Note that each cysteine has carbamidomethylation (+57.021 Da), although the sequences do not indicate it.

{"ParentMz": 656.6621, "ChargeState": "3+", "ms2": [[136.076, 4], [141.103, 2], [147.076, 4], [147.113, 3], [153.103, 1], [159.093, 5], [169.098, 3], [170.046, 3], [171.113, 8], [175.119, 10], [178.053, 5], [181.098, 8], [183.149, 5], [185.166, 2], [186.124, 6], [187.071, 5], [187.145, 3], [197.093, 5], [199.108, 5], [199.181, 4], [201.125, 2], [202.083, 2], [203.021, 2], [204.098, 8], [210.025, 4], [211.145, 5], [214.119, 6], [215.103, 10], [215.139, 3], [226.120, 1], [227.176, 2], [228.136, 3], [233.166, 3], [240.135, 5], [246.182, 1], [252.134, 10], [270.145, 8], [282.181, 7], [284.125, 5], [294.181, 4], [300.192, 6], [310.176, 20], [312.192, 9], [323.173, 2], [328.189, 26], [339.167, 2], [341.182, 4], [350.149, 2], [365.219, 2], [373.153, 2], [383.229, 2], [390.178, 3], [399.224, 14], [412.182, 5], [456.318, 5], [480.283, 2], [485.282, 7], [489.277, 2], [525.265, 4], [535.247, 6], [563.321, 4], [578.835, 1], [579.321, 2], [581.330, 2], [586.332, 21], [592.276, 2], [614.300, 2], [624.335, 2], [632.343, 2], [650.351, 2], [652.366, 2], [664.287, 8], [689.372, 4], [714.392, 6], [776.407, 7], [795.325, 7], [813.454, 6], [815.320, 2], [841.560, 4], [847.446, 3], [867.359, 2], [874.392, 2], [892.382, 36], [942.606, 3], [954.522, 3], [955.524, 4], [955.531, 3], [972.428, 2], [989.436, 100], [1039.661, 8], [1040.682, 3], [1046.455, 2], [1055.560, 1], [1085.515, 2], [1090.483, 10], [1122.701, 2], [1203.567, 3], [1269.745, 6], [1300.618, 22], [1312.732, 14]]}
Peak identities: y1 +R at 175.119, y5 at 535.247, y6 +E at 664.287, y7 +M at 795.325, y8 +P at 892.382, y9 +P at 989.436, y10 +T at 1090.483, y11 +I at 1203.567, y12 +P at 1300.618, b2 +[Acetyl]-AT at 215.103, b3 +I at 328.189, b4 +A at 399.224, b2-H2O at 197.093, b3-H2O at 310.176, b7-H2O at 650.351, a3 at 300.192, internal-AP-CO at 141.103, internal-AP at 169.098, internal-PT-CO at 171.113, internal-PT-H2O at 181.098, internal-PI-CO at 183.149, internal-TI-CO at 187.145, internal-PT at 199.108, internal-PI at 211.145, internal-TI at 215.139, internal-APT-H2O at 252.134, internal-APT at 270.145, internal-IAP at 282.181, internal-PIT-H2O at 294.181, internal-PIT at 312.192, internal-APTA at 341.182, internal-TIAP at 383.229, internal-PTAPI at 480.283, internal-PTAPIT at 581.330
Top candidate: [Acetyl]-ATIAPTAPITPPMESTGDR
Estimated probability: 0.99
Monoisotopic mass: 1966.9670 Da; Error: -1.3 ppm; Backbone bonds with an ion: 12 of 18; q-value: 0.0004; Source protein: Multifunctional protein URA2 (URA2, P07259); Residues: 2-20; Measured neutral mass: 1966.964 Da; Stretches of unproven order: A1-T2, P5-A7, S15-D18

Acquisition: Species listed for the study: Chlamydomonas reinhardtii and Saccharomyces cerevisiae. Recorded for this sample: material: cell lysate; medium: full medium with 2% glucose; extract: GFP-Trap co-immunoprecipitation, on-bead tryptic digest. Enzyme used for proteolysis: trypsin. Instrument used: Q Exactive HF. Peaks come from MaxQuant's processed lists, in which most multiply charged fragments are given as 1+.